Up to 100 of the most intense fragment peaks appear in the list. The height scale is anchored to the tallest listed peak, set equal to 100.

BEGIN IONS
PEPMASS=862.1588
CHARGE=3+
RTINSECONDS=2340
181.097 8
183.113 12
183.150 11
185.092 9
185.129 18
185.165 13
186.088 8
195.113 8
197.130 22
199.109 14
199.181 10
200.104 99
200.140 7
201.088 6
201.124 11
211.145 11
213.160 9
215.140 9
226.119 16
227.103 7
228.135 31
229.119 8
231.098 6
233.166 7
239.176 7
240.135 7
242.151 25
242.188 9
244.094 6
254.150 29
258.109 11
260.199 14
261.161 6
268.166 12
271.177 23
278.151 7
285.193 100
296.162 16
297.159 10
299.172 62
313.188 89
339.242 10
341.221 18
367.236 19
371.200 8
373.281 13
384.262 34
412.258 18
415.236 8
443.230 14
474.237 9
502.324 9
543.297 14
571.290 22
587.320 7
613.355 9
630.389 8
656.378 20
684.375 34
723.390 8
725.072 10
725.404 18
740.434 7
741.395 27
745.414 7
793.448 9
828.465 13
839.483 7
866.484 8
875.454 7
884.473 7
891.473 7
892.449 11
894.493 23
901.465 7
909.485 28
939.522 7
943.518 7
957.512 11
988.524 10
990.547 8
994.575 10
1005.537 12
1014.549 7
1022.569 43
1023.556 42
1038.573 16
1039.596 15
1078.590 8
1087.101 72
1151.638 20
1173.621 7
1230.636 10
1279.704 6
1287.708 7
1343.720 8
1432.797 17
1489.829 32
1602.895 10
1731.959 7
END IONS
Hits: {"AGAIVPPTFGALGPAIKETYQELLK": "very likely, 90%"}
PTMs: none
Chemical formula: C121H194N28O34
Calculated mass: 2583.4312 Da
Protein: ATP citrate lyase, alpha subunit (aclA, A0A0K2G940)
Precursor neutral mass: 2583.455 Da
Interpreted peaks: b3 at 200.10 | internal GPA at 226.12 | internal GAI at 242.15 | y2-H2O at 242.19 | y2 at 260.20 | internal LGP at 268.17 | internal PPT-H2O at 278.15 | a4 at 285.19 | internal PPT at 296.16 | internal GALG at 299.17 | b4 at 313.19 | internal GAIV at 341.22 | y3 at 373.28 | a5 at 384.26 | b5 at 412.26 | internal PPTF at 443.23 | internal PTFGA at 474.24 | y4 at 502.32 | internal PPTFGA at 571.29 | internal PTFGAL at 587.32 | y5-NH3 at 613.36 | y5 at 630.39 | y13 2+ at 745.41 | y6 at 793.45 | y15-H2O 2+ at 828.47 | y7 at 894.49 | y17 2+ at 939.52 | y8-H2O at 1005.54 | y8 at 1023.56 | y19 2+ at 1038.57 | y20-NH3 2+ at 1078.59 | y20 2+ at 1087.10 | y9 at 1151.64 | y12 at 1432.80 | y13 at 1489.83 | y14 at 1602.90

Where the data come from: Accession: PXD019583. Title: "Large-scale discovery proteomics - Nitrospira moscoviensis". The sample was taken from Nitrospira moscoviensis. Conditions of this sample: strain: M-1; genome: NZ_CP011801.1; material: cells; medium: NOB mineral salts medium with nitrite; setting: membrane bioreactor, steady state; extract: membrane protein fraction (DDM solubilised). The peptides result from digestion with trypsin. MS/MS acquired on Q Exactive.